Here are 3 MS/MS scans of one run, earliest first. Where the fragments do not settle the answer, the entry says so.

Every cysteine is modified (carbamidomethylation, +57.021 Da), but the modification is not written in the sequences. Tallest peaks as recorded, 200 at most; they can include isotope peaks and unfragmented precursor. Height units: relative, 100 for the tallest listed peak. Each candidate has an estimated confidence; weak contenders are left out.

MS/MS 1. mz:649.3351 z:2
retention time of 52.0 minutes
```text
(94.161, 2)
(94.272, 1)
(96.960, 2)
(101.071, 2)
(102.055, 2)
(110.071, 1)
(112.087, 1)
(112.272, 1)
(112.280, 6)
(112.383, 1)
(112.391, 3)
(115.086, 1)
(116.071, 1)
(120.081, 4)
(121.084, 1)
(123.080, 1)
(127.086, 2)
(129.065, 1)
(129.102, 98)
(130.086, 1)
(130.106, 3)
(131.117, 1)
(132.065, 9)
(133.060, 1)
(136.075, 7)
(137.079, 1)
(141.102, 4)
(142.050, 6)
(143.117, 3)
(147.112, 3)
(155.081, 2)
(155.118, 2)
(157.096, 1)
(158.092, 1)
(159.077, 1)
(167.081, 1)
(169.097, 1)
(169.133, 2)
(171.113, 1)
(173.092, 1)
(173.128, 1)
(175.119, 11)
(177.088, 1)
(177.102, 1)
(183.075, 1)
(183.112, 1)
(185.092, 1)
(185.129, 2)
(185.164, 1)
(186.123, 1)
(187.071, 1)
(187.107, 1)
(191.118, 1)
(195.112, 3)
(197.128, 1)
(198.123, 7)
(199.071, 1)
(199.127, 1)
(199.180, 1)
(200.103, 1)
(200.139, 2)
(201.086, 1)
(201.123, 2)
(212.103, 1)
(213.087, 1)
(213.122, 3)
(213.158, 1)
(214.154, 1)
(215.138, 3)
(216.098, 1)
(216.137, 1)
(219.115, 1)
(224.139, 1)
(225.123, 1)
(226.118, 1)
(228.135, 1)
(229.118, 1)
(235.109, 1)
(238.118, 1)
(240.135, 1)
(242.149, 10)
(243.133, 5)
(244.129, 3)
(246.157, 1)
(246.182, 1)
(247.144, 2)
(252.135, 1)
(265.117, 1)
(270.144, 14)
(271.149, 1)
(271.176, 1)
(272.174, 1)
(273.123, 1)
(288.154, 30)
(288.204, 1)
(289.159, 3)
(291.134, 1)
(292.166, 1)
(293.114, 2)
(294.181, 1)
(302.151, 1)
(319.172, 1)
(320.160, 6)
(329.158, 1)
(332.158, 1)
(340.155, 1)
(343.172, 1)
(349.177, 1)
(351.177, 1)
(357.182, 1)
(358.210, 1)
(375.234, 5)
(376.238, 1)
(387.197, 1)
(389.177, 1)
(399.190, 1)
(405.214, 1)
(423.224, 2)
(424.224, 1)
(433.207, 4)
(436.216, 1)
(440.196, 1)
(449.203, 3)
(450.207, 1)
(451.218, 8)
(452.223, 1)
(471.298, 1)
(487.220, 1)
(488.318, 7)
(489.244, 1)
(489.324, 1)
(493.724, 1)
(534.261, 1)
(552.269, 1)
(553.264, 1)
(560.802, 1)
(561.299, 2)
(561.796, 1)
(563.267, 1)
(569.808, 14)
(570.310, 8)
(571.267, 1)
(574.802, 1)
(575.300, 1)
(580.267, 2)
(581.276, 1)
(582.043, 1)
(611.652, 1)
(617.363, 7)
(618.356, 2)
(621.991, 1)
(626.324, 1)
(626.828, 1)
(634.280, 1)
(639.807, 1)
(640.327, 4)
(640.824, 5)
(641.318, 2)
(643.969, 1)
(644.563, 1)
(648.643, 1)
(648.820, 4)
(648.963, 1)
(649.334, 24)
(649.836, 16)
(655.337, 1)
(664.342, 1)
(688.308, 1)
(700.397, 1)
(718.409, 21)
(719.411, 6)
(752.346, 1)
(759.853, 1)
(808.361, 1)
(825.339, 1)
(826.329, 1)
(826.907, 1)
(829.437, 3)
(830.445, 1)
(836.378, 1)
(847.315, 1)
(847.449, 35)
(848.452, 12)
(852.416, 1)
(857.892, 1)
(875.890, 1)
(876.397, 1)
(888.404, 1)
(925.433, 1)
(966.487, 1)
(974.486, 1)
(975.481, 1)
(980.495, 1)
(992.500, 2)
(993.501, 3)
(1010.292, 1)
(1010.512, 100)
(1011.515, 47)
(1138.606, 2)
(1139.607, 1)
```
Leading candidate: not identified

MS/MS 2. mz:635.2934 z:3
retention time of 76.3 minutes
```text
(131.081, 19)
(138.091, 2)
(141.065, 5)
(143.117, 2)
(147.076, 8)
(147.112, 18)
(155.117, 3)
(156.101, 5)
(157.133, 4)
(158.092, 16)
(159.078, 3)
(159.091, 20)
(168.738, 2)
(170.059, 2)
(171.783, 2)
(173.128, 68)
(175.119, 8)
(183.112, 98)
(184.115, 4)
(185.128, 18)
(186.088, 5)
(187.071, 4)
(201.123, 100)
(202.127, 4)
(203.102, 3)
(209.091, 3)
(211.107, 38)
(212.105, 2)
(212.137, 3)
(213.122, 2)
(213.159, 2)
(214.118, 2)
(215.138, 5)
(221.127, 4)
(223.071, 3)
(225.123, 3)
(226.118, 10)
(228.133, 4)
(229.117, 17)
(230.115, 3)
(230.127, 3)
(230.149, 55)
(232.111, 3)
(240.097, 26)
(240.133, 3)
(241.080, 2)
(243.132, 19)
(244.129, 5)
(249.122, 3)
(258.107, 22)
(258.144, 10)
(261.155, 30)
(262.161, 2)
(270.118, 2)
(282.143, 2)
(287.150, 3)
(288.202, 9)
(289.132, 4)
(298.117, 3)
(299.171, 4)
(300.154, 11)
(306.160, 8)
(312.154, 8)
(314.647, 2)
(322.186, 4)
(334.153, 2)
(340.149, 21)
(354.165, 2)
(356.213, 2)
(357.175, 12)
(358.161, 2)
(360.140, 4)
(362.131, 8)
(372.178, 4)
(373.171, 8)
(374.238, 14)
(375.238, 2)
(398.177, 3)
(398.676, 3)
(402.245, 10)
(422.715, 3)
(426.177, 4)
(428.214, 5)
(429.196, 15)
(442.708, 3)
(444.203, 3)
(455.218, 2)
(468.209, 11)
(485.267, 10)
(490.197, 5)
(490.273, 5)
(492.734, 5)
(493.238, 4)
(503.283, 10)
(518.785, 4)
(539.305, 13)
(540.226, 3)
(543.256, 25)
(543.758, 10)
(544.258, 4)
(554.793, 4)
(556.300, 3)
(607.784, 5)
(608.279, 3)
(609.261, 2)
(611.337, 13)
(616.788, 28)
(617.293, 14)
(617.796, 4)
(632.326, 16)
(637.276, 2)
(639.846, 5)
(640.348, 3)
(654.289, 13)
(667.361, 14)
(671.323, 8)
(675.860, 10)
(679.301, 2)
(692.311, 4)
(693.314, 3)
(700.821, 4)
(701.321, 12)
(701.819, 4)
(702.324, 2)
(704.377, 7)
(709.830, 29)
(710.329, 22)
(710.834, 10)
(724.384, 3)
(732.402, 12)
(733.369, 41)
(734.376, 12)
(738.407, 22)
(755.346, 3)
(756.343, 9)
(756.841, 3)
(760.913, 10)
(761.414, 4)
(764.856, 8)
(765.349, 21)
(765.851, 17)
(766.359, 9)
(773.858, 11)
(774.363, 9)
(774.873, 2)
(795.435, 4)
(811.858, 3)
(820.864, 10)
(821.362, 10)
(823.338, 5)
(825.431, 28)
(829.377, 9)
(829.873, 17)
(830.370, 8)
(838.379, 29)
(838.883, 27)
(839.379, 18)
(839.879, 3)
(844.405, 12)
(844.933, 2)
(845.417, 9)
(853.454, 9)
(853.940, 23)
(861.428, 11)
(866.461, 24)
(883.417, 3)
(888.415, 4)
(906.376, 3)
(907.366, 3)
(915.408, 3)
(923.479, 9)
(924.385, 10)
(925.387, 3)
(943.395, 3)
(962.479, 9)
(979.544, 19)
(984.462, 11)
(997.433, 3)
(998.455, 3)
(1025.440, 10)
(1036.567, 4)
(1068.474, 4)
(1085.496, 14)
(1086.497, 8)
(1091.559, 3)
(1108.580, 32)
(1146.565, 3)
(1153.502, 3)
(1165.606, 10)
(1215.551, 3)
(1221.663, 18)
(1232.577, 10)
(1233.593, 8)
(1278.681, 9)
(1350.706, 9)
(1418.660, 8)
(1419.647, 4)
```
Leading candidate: unassigned

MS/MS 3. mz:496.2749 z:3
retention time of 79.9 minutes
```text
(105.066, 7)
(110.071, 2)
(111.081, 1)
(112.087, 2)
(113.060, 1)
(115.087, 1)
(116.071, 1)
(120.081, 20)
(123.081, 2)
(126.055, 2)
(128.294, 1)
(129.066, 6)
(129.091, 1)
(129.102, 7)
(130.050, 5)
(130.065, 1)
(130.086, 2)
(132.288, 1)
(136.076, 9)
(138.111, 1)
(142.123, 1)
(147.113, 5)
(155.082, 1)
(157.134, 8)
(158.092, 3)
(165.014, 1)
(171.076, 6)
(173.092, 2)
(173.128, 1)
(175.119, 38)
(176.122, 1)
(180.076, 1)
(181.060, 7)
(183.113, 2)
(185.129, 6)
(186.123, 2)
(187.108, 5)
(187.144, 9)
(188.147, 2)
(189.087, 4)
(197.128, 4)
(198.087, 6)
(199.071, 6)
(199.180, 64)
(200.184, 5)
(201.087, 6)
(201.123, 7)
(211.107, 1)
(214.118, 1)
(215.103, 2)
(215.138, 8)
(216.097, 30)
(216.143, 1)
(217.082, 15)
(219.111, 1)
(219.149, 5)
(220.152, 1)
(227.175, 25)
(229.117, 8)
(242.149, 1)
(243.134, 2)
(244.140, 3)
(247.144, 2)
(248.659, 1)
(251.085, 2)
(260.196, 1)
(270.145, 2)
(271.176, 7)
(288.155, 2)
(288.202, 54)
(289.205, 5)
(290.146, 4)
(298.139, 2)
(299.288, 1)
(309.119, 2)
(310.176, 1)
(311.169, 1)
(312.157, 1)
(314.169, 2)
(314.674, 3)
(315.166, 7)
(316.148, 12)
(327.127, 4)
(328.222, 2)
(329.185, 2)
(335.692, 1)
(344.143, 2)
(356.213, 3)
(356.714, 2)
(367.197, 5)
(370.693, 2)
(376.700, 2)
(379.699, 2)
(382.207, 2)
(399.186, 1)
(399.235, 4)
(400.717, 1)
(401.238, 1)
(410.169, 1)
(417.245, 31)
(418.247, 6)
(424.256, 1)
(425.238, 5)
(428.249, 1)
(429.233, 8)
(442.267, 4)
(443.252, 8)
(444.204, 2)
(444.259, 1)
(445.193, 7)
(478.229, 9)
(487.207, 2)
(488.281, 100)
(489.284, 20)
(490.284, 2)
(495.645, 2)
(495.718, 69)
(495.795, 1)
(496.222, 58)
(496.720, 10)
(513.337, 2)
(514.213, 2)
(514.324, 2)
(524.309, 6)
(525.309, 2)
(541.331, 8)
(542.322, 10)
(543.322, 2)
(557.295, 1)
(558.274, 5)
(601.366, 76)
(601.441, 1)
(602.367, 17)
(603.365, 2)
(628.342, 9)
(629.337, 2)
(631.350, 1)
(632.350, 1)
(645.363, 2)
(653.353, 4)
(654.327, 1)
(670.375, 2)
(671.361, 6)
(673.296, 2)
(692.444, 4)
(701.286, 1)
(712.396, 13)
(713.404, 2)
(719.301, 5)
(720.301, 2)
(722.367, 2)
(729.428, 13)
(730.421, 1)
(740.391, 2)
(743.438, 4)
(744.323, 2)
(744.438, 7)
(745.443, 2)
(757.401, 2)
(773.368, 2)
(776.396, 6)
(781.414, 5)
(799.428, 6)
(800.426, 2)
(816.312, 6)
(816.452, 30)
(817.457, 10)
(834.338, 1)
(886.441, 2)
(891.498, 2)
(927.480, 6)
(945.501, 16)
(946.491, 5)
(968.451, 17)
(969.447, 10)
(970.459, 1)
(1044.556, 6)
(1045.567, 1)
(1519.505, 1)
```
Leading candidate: LITN(+0.98)VESQLAEIR
Match confidence: confident, 99%
Formula: C64H111N17O23 | Share of listed intensity explained: 64% | Residues the ladder does not order: none
Marked peaks:
175.119	y_1
288.202	y_2
417.245	y_3
488.281	y_4
601.366	y_5
729.428	y_6
816.452	y_7
945.501	y_8
1044.556	y_9
227.175	b_2
328.222	b_3
443.252	b_4
542.322	b_5
671.361	b_6
886.441	b_8
158.092	y_1-NH3
271.176	y_2-NH3
399.235	y_3-H2O
712.396	y_6-NH3
356.213	y_6-H2O^2+
799.428	y_7-NH3
927.480	y_8-H2O
425.238	b_4-H2O
524.309	b_5-H2O
653.353	b_6-H2O
654.327	b_6-NH3
740.391	b_7-H2O
199.180	a_2
514.324	a_5
157.134	int LA-CO
173.092	int AE-CO
185.129	int LA
187.108	int N(+0.98)V-CO
187.144	int IT-CO
189.087	int TN(+0.98)-CO
197.128	int IT-H2O
198.087	int SQ-H2O
199.071	int TN(+0.98)-H2O
201.087	int AE
201.123	int VE-CO
211.107	int VE-H2O
215.103	int N(+0.98)V
215.138	int IT
216.097	int SQ
217.082	int TN(+0.98)
229.117	int VE
242.149	int QL
243.134	int EI
298.139	int TN(+0.98)V-H2O
314.169	int LAE
316.148	int TN(+0.98)V
344.143	int N(+0.98)VE
429.233	int ITN(+0.98)V
445.193	int TN(+0.98)VE
112.087	imm. R-NH3
176.122	y_1 13C
188.147	int IT-CO 13C
200.184	a_2 13C
216.143	int IT 13C
289.205	y_2 13C
356.714	y_6-H2O^2+ 13C
418.247	y_3 13C
444.259	b_4 13C
489.284	y_4 13C
490.284	y_4 13C2
525.309	b_5-H2O 13C
543.322	b_5 13C
602.367	y_5 13C
603.365	y_5 13C2
713.404	y_6-NH3 13C
800.426	y_7-NH3 13C
817.457	y_7 13C
1045.567	y_9 13C

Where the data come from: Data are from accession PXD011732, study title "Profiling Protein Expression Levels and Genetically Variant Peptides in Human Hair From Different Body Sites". The biological material was derived from Homo sapiens. The enzyme used for digestion was trypsin. The instrument was Q Exactive, and the fragmentation method was HCD.